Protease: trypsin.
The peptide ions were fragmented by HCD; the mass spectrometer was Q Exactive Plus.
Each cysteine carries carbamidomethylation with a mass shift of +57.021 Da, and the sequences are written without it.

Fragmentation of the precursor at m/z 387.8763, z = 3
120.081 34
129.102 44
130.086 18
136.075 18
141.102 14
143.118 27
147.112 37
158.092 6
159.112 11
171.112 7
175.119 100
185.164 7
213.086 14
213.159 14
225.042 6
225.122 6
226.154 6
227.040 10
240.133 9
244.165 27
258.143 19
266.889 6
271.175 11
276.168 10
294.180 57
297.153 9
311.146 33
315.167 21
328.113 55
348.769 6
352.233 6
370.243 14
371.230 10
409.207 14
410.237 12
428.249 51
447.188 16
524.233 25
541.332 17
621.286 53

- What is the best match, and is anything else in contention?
  - KELGLPDDFK (0.99)

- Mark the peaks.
  294.180 = y2 | 328.113 = PDD internal | 621.286 = y5 | 428.249 = b4 | 129.102 = y1-H2O | 147.112 = y1 | 120.081 = imm(F) | 311.146 = y5(2+) | 143.118 = LG-CO internal | 524.233 = y4 | 258.143 = b2 | 130.086 = y1-NH3 | 541.332 = b5 | 213.086 = PD internal | 409.207 = y3 | 410.237 = b4-H2O | 371.230 = b3 | 276.168 = y2-H2O | 240.133 = b2-H2O | 171.112 = LG internal

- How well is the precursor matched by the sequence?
  The computed m/z is 387.8765; the error is therefore -0.6 ppm.

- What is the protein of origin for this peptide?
  PORR domain-containing protein (AXG93_3242s1520, A0A176WHH0), residues 204 to 213 (other genes whose proteins hold it: 1).

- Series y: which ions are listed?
  y1, y2, y3, y4 and y5.

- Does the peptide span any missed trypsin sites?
  1 (after K1).